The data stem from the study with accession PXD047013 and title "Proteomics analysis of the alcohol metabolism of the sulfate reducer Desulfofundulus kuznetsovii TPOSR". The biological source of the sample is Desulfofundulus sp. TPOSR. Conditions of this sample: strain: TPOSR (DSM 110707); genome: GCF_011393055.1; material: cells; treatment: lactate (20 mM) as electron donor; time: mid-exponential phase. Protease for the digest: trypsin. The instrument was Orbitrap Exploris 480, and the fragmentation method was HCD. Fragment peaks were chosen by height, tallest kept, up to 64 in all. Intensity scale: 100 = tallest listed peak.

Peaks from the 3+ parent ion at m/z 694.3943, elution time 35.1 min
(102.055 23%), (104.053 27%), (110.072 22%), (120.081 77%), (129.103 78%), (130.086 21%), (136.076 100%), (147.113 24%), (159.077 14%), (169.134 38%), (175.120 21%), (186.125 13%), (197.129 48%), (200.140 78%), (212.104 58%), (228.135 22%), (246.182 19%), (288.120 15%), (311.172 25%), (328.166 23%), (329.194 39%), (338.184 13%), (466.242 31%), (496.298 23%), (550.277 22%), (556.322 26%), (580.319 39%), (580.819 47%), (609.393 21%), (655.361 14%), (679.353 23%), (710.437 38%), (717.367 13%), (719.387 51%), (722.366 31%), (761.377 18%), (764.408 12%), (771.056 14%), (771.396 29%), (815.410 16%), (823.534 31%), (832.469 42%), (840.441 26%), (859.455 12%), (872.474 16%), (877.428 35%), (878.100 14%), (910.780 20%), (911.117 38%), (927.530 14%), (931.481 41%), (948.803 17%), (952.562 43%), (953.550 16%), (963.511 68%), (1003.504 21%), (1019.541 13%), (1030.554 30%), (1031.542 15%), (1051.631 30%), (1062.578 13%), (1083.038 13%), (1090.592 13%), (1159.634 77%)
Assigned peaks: 175.120: y1 +R; 496.298: y4 +ALH; 609.393: y5 +L; 710.437: y6 +T; 952.562: y8 +EL; 1051.631: y9 +V; 550.277: b6; 761.377: b8 +PN; 931.481: b10 +LG; 466.242: b10++; 1030.554: b11 +V; 102.055: E immonium; 110.072: H immonium
Best match: NGGHLAPNLGVVELTLALHR
Confidence: 90%
Modified residues: none
Elemental formula: C92H153N29O26
Mass error: +3.3 ppm
Explained intensity: 19%
Backbone bonds with an ion: 9 of 19
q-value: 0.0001
Residues the ladder does not order: N1-A6, P7-N8, L9-G10, E13-L14, A17-H19